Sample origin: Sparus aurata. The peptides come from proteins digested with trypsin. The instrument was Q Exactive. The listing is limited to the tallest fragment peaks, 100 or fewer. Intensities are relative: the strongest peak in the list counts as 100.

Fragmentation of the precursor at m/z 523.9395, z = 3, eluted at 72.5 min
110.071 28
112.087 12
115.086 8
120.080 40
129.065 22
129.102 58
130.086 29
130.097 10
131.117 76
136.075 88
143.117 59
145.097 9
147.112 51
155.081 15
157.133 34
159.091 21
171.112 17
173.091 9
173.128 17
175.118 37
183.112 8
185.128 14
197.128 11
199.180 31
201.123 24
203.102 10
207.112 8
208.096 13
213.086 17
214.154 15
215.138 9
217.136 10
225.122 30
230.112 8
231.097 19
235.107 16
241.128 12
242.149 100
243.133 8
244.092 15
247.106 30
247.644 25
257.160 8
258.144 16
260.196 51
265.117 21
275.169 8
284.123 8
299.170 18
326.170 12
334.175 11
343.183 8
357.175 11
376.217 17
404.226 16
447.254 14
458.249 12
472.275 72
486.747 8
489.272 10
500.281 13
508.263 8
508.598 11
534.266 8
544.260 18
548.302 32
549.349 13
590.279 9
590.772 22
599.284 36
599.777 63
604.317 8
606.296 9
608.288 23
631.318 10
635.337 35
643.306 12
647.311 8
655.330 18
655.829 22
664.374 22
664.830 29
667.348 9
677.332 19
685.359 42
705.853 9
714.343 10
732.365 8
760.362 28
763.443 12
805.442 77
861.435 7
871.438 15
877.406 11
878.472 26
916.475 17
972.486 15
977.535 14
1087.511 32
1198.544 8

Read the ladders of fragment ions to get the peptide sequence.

The precursor ion at m/z 523.9395 carries charge 3+, so its neutral mass is 1568.797 Da.

Starting from water plus a proton (19.018), the y series reads from the C-terminus:
y1 147.112: +128.094 = K
y2 275.169: +128.057 = Q
y3 376.217: +101.048 = T
y4 447.254: +71.037 = A
y5 548.302: +101.048 = T
y6 685.359: +137.057 = H
y7 871.438: +186.079 = W
y8 972.486: +101.048 = T
y9 1087.511: +115.025 = D
Difference between MH+ and the last y ion: 482.29 = residues not identified by this step

b ladder from the N-terminus, baseline proton = 1.007:
b? 129.065: +128.058 = tentatively Q, or A + G, order unknown
b? 242.149: +113.084 = L/I

The complement of y 1087.511 lies 241.15 from b 242.149: tentatively L/I + Q, order unknown

Together the steps give [128.058]L[241.15]DTWHTATQK, with each open stretch written as its mass. L = Leu or Ile.

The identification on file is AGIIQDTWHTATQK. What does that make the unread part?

128.058: AG, 128.059 by calculation
241.15: IQ, 241.143 by calculation
Total: 1568.795 Da calculated, 1568.797 Da from the precursor.

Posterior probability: 99%
Interpreted peaks: H immonium 110.07, b2 129.07, y1-H2O 129.10, y1-NH3 130.09, y1 147.11, W immonium 159.09, a3 214.15, b3 242.15, y2-H2O 257.16, y2-NH3 258.14, y2 275.17, y6-H2O^2+ 334.18, y6^2+ 343.18, int. IQD 357.18, y3 376.22, y4 447.25, y8^2+ 486.75, y9^2+ 544.26, y5 548.30, y10-H2O^2+ 599.28, y10-NH3^2+ 599.78, y10^2+ 608.29, y11-H2O^2+ 655.83, y11^2+ 664.83, y6-H2O 667.35, y6 685.36, y7 871.44, y8 972.49, y9 1087.51, y10-NH3 1198.54